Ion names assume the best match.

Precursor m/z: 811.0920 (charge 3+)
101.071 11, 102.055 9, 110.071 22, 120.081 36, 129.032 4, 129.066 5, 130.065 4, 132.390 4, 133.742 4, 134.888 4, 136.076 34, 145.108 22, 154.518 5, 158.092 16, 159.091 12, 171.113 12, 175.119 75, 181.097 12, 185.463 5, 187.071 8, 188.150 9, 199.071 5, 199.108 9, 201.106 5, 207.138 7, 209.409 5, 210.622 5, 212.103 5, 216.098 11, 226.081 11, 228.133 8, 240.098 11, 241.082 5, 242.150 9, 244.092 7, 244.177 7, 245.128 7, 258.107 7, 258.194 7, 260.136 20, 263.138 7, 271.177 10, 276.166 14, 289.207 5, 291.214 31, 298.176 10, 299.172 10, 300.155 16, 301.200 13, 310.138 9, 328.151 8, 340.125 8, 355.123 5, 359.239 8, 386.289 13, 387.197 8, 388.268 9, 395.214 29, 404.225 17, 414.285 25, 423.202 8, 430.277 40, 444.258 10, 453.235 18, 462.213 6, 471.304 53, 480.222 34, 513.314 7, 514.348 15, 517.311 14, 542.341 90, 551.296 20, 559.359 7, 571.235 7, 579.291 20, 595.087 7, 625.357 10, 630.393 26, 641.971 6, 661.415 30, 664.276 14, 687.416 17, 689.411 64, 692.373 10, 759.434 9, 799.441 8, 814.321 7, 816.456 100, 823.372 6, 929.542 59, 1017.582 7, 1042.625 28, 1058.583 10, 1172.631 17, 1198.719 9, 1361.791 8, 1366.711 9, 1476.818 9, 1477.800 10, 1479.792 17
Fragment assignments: 175.119 (y1) | 276.166 (y2) | 404.225 (y3) | 517.311 (y4) | 630.393 (y5) | 759.434 (y6) | 816.456 (y7) | 929.542 (y8) | 1058.583 (y9) | 1172.631 (y10) | 244.177 (b1) | 301.200 (b2) | 414.285 (b3) | 471.304 (b4) | 542.341 (b5) | 689.411 (b6) | 158.092 (y1-NH3) | 387.197 (y3-NH3) | 386.289 (a3) | 514.348 (a5) | 661.415 (a6) | 129.066 (internal GA) | 171.113 (internal GI) | 181.097 (internal PT-H2O) | 187.071 (internal GE) | 199.108 (internal PT) | 216.098 (internal QD-CO) | 228.133 (internal GIG) | 240.098 (internal EQ-H2O) | 242.150 (internal LQ) | 244.092 (internal QD) | 245.128 (internal FP) | 258.107 (internal EQ) | 299.172 (internal GIGA) | 300.155 (internal EIG) | 310.138 (internal PTE-H2O) | 328.151 (internal PTE) | 571.235 (internal PTEQD) | 101.071 (imm Q) | 102.055 (imm E) | 120.081 (imm F) | 145.108 (whole tag)
Possible sequences: {"[iTRAQ4plex]-VGIGAFPTEQDNEIGELLQTR": 0.99}
Modified residues: an iTRAQ 4-plex tag on the N-terminus
Elemental formula: C103[13C]3H171N28[15N]O36
Share of listed intensity explained: 58%
Bond coverage: 16 of 20
From protein: Adenylosuccinate synthetase isozyme 2 (Adss2, P46664)
Protein positions: 304-324
Precursor neutral mass: 2430.254 Da

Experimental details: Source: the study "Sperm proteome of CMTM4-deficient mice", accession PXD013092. Sample origin: Mus musculus. Conditions of this sample: material: sperm; itraq mix: Cmtm4 knockout and wild type. The proteins had been digested by trypsin. Mass spectrometer used: Q Exactive.